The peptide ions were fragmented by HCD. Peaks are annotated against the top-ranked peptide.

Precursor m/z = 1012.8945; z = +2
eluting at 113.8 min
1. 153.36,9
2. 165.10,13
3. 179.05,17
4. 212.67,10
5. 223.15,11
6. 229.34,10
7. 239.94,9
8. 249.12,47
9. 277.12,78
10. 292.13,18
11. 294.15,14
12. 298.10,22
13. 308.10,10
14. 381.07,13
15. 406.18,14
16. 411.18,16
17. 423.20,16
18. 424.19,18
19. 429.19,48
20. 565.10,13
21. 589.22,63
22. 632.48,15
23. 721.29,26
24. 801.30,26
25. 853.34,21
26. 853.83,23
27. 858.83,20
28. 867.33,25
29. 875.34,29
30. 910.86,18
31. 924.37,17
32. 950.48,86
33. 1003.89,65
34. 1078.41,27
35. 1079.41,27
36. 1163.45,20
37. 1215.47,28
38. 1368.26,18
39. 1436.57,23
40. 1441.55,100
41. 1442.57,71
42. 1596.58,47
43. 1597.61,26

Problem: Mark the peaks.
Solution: 179.05 (y1), 292.13 (y2), 429.19 (y3), 589.22 (y4), 1078.41 (y8), 1215.47 (y9), 721.29 (y11^2), 801.30 (y12^2), 277.12 (b2), 424.19 (b3), 1163.45 (b9), 1436.57 (b11), 1596.58 (b12), 867.33 (b13^2), 411.18 (y3-18), 406.18 (b3-18), 249.12 (a2), 1003.89 (parent-18^2), 298.10 (internal-C(cam)H), 308.10 (internal-FC(cam)), 1079.41 (y8 isotope)

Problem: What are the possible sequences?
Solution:
  EFFC(cam)PEHSEC(cam)IC(cam)HIC(cam) [99%]

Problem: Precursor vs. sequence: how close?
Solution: Error +2.9 ppm vs. calculated m/z 1012.8915.

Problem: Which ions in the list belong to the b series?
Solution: b2, b3, b9, b11, b12 and b13.

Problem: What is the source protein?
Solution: E3 ubiquitin/ISG15 ligase TRIM25 (TRIM25, Q14258), residues 165 to 179.

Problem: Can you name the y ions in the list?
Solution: y1, y2, y3, y4, y8, y9, y11 and y12.